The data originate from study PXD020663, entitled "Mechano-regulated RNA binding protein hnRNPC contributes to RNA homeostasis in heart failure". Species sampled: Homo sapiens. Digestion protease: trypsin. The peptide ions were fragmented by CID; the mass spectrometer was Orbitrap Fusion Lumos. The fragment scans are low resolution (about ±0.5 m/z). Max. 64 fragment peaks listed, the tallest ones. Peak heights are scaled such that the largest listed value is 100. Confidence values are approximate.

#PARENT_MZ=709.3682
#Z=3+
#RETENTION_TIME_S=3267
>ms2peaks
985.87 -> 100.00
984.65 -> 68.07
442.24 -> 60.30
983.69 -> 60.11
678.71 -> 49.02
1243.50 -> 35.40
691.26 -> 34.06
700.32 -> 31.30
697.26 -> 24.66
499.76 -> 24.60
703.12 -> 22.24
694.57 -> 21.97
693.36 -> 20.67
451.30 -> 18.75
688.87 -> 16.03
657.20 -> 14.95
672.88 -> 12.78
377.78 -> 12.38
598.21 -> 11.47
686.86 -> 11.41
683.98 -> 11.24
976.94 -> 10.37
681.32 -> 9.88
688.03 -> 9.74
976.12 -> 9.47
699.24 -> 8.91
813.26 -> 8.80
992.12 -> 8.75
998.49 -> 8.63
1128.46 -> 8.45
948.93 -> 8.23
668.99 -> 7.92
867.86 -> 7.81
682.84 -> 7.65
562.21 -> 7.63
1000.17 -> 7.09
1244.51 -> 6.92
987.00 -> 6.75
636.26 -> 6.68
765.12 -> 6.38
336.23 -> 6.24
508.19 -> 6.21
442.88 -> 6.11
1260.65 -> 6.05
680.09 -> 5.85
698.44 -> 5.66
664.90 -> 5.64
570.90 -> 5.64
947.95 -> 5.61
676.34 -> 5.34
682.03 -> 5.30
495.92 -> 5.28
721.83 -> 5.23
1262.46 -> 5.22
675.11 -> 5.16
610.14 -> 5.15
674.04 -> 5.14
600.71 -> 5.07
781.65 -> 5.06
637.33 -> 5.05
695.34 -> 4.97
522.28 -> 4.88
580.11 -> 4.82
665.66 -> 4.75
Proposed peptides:
- (tmtpro)-SYEEISDDERFK(tmtpro), probability 0.99
Modifications: a TMTpro tag on the N-terminus and a TMTpro tag on K12 | Theoretical neutral mass: 2125.0825 Da | Bonds covered: 9 of 11 | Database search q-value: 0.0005 | Protein: Myomesin-2 (MYOM2, P54296) | Position in protein: 946-957 | Organism: Homo sapiens | Measured neutral mass: 2125.083 Da
Peak annotations: y3^2+ (377.78), y4^2+ (442.24), y1 (451.30), y5^2+ (499.76), y2 (598.21), y7^2+ (600.71), y8^2+ (657.20), b9^2+ (686.86), y9^2+ (721.83), b4 (813.26), y11^2+ (867.86), y5 (998.49), b7 (1128.46), b8 (1243.50), b8 isotope (1244.51)